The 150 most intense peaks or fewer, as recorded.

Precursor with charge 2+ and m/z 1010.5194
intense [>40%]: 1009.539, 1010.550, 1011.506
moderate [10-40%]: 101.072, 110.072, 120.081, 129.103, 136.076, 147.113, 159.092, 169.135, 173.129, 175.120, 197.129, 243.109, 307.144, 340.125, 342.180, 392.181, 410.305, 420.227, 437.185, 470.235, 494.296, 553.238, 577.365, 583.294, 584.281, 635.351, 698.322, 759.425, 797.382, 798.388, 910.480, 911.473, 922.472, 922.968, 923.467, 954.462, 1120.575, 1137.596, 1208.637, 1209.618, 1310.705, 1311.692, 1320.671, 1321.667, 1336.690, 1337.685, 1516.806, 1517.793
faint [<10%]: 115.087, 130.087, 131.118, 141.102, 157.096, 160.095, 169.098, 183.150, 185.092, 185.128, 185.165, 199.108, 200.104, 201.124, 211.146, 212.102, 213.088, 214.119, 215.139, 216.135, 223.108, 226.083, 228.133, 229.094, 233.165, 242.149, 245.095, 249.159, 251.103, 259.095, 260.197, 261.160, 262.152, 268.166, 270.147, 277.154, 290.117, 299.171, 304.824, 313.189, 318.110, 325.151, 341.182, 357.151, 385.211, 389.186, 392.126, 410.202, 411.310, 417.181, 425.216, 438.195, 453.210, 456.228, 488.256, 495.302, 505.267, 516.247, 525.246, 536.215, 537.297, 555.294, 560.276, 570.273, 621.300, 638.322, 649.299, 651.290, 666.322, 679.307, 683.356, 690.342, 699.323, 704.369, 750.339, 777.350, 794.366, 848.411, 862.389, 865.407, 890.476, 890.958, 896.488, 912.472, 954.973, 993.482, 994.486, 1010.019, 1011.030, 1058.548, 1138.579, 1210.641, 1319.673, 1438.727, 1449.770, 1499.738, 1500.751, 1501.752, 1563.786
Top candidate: VNQNNLQAQVIVDYLC[Carbamidomethyl]K as its M+1 isotope - 90%
Formula: C87H143N25O28S | Calculated monoisotopic mass: 2018.0255 Da | Matched intensity: 36% | Bond coverage: 15 of 16 | From protein: FAST kinase domain-containing protein 5, mitochondrial (FASTKD5, Q7L8L6) | Protein positions: 153-169 | Taxon: Homo sapiens | Precursor neutral mass: 2019.024 Da (M+1 peak)
What each peak is:
147.11  y1
307.14  y2
420.23  y3
583.29  y4
698.32  y5
797.38  y6
910.48  y7
505.27  y8^2
1137.60  y9
1208.64  y10
1336.69  y11
1449.77  y12
214.12  b2
342.18  b3
456.23  b4
570.27  b5
683.36  b6
129.10  y1-H2O
130.09  y1-NH3
290.12  y2-NH3
1120.58  y9-NH3
1319.67  y11-NH3
325.15  b3-NH3
553.24  b5-NH3
666.32  b6-NH3
794.37  b7-NH3
865.41  b8-NH3
993.48  b9-NH3
1010.02  precursor^2
299.17  internal AQV
313.19  internal LQA
357.15  internal NQN
392.18  internal DYL
437.19  internal YLC[Carbamidomethyl]
470.24  internal QNNL
101.07  imm. Q
136.08  imm. Y
699.32  y5 M+1
798.39  y6 M+1
994.49  b9-NH3 M+1
1320.67  y11-NH3 M+1
1321.67  y11-NH3 M+2
1337.69  y11 M+1

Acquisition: Origin (species): Homo sapiens. Digestion of the proteins employed trypsin. Dissociation method: HCD.